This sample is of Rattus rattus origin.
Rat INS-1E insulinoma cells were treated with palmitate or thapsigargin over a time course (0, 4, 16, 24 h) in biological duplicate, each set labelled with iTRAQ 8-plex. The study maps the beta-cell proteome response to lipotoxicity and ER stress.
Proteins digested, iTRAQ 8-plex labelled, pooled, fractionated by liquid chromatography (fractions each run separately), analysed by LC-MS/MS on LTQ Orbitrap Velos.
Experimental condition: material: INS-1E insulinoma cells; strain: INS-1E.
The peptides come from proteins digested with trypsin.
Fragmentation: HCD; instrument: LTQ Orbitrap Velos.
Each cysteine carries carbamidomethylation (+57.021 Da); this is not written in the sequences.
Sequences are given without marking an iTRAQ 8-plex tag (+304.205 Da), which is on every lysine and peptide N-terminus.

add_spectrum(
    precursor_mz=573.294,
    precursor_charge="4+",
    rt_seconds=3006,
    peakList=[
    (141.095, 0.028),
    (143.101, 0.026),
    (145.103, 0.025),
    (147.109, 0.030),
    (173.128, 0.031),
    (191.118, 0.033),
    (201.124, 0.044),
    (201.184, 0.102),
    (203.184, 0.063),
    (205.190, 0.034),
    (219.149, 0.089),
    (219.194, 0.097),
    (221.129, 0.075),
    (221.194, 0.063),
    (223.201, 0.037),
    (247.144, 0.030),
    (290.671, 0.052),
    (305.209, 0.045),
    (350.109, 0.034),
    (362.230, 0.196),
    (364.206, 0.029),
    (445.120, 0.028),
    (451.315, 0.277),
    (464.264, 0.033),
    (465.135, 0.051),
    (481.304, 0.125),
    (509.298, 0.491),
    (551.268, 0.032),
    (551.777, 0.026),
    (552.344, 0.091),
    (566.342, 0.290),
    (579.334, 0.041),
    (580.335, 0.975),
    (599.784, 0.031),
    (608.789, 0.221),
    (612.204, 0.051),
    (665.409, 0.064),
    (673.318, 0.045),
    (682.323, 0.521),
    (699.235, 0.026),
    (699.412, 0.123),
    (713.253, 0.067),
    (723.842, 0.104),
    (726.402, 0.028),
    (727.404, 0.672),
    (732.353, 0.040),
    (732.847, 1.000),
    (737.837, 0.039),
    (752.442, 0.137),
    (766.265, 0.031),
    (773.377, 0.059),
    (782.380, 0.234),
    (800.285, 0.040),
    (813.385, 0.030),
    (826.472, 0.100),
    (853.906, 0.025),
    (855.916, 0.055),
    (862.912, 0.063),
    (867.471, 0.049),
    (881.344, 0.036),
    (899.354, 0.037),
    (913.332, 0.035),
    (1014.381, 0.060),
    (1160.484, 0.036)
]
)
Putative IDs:
1. GFAFVTFDD(-h2o)HDSVDK (weak)
2. GFAFVTFD(-h2o)DHDSVDK (very weak)
Fragment ions, taking the likeliest candidate: 173.128 (internal-VT-CO); 201.124 (internal-VT); 219.149 (internal-FV-CO); 247.144 (internal-FV); 305.209 (tag ion); 350.109 (internal-DD(-h2o)H); 362.230 (b1); 451.315 (y1); 465.135 (internal-DD(-h2o)HD); 481.304 (a2); 509.298 (b2); 551.268 (y7++); 551.777 (y7++ isotope); 552.344 (a3); 566.342 (y2); 580.335 (b3); 599.784 (y8-H2O++); 608.789 (y8++); 665.409 (y3); 673.318 (y9-H2O++); 682.323 (y9++); 699.412 (a4); 723.842 (y10-H2O++); 727.404 (b4); 732.847 (y10++); 752.442 (y4); 773.377 (y11-H2O++); 782.380 (y11++); 813.385 (b12++); 826.472 (b5); 853.906 (b13-H2O++); 855.916 (y12++); 862.912 (b13++); 867.471 (y5)